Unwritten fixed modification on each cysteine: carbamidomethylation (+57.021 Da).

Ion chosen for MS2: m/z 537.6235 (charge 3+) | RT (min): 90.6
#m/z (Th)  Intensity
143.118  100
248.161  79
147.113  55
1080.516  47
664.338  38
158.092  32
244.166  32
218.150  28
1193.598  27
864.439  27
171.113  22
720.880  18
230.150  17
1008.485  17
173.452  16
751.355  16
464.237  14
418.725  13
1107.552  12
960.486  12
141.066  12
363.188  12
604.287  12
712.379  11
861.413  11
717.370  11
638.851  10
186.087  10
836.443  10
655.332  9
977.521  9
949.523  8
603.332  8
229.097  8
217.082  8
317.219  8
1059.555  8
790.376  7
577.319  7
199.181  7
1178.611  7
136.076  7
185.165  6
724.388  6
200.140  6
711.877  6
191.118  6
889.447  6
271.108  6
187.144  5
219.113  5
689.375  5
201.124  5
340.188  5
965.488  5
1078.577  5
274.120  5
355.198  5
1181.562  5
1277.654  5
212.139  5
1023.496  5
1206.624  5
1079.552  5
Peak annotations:
147.113,y_1
248.161,y_2
363.188,y_3
464.237,y_4
577.319,y_5
724.388,y_6
664.338,y_11²⁺
720.880,y_12²⁺
171.113,b_2
230.150,y_2-H2O
655.332,y_11-H2O²⁺
711.877,y_12-H2O²⁺
143.118,a_2
217.082,int(TD)
Best match: GLIGFRNEFLTDTK
Est. probability: 99%
Precursor mass error: +1.4 ppm
Matched intensity: 42%
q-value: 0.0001
Protein: Large ribosomal subunit assembly factor BipA (typA, D5RAP1)
Measured neutral mass: 1609.849 Da

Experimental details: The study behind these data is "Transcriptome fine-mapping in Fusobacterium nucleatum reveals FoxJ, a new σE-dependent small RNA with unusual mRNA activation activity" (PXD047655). The sample was sourced from Fusobacterium nucleatum subsp. nucleatum ATCC 23726. Sample conditions: strain: ATCC 23726; material: cells; genome: NZ_CP028109.1. Enzyme used for proteolysis: trypsin. These are HCD spectra acquired on Orbitrap Fusion.